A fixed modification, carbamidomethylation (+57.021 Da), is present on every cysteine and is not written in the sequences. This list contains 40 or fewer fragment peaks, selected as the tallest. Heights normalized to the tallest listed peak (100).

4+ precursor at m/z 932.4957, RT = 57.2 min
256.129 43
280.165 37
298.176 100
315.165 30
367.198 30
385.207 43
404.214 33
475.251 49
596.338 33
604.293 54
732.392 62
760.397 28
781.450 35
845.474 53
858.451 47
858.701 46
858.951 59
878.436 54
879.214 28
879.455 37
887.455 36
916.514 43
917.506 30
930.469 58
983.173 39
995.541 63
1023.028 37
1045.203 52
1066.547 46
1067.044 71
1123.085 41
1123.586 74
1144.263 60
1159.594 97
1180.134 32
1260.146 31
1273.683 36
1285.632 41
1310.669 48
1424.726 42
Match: VPTPTVSIVDLTCQLSKSATVEQINEALKQ[Deamidated]AAEGK
Estimated probability: 0.60
Measured neutral mass: 3725.954 Da
Fragment ions: [(298.176, "b3+"), (1159.594, "y11+"), (732.392, "y7+"), (604.293, "y6+"), (845.474, "y8+"), (475.251, "y5+"), (916.514, "y9+"), (385.207, "internal PTVS"), (280.165, "b3-H2O+"), (404.214, "y4+"), (315.165, "y3-H2O+")]

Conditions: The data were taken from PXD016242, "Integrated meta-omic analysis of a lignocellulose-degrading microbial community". The digestion used trypsin. Which instrument and fragmentation? Q Exactive and HCD.